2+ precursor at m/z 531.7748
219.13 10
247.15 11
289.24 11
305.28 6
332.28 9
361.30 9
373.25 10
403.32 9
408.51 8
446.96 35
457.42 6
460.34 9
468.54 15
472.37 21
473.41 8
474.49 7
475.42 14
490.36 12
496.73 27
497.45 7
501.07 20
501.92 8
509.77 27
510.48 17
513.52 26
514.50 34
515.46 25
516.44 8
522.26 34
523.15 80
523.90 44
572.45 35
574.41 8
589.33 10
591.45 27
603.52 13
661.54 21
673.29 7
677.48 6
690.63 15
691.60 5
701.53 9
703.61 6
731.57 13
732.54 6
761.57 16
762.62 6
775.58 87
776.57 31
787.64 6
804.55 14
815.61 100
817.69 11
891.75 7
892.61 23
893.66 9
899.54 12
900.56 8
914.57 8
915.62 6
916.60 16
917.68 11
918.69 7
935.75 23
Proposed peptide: AVMAVMQGQK
Estimated confidence: near certain
PTMs: none; Molecular formula: C44H79N13O13S2; Monoisotopic mass: 1061.5362 Da; Error: -1.1 ppm; Bond coverage: 7 of 9; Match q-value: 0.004; Measured neutral mass: 1061.535 Da
Peak assignments: y3 332.28; y4 460.34; y5 591.45; y6 690.63; y7 761.57; y8 892.61; y8^2+ 446.96; b4 373.25; b5 472.37; b6 603.52; b7 731.57; b9 916.60; y5-NH3 574.41; b9-NH3 899.54; precursor-H2O^2+ 523.15; b5 13C 473.41; y6 13C 691.60; b7 13C 732.54; y7 13C 762.62; y8 13C 893.66; b9-NH3 13C 900.56; b9 13C 917.68

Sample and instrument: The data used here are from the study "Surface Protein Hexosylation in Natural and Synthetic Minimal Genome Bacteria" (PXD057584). Organisms in this study: Mycoplasmoides genitalium G37 and Mycoplasma mycoides subsp. capri str. GM12. Sample conditions: strain: JCVI-Syn3A; material: membrane-enriched cell fraction; genotype: synthetic minimal genome; medium: SP4 medium with 3 mg/mL maltose; time: stationary phase; extract: trypsin/Lys-C digest, C18 cleanup. The protein sample was treated with trypsin for digestion. What were the spectra measured on? LTQ Orbitrap Velos Pro. MS2 resolution: low (0.5 m/z tolerance).